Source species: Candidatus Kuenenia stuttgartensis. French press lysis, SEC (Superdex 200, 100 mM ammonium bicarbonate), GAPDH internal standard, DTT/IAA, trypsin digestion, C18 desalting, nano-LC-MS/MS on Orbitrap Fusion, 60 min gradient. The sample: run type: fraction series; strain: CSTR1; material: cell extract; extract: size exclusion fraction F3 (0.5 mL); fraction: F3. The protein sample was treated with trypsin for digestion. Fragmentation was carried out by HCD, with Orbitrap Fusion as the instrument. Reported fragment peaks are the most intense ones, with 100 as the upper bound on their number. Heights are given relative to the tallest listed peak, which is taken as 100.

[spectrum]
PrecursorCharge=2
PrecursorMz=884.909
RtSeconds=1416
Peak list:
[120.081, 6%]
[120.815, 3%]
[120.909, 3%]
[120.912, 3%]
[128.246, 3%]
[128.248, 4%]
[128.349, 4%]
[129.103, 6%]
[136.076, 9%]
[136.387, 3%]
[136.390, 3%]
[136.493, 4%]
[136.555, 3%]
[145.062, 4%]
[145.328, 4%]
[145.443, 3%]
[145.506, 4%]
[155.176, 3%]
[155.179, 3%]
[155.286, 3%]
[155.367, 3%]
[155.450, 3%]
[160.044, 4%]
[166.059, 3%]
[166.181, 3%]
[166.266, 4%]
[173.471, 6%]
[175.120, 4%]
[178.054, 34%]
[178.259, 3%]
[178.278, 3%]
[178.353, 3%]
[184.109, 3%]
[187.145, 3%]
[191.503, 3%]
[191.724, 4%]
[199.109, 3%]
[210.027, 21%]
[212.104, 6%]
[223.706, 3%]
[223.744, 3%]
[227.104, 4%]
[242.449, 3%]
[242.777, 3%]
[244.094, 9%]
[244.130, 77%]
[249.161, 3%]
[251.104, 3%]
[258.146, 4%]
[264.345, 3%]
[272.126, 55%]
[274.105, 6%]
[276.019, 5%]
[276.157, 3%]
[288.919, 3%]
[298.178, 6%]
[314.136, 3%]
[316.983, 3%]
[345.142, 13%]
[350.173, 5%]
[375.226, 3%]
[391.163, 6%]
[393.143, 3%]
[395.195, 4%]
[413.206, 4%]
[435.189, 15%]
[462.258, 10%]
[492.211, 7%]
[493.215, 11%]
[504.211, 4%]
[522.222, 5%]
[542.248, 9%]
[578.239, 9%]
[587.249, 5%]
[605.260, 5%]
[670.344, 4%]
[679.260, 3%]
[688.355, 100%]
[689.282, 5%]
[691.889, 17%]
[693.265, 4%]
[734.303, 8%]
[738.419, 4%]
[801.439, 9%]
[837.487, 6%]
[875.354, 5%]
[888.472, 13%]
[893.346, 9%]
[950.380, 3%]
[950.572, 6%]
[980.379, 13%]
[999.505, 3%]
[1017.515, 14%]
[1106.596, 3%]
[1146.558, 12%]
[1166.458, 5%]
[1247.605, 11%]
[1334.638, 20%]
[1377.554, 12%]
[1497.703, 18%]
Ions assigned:
* 276.157 = y2
* 375.226 = y3
* 462.258 = y4
* 688.355 = y6
* 801.439 = y7
* 888.472 = y8
* 1017.515 = y9
* 1146.558 = y10
* 1247.605 = y11
* 1334.638 = y12
* 1497.703 = y13
* 272.126 = b2
* 435.189 = b3
* 522.222 = b4
* 129.103 = y1-H2O
* 258.146 = y2-H2O
* 670.344 = y6-H2O
* 999.505 = y9-H2O
* 504.211 = b4-H2O
* 605.260 = b5-H2O
* 734.303 = b6-H2O
* 950.380 = b8-H2O
* 145.062 = a1
* 244.130 = a2
* 199.109 = internal PE-CO
* 227.104 = internal PE
* 251.104 = internal YS
* 298.178 = internal SIP
* 314.136 = internal PES
* 350.173 = internal VYS
* 413.206 = internal PESV
* 542.248 = internal PESVE
* 136.076 = immonium Y
Top candidate: [Carbamidomethyl]-DVYSTEESIPESVEK 70%
Measured neutral mass: 1767.803 Da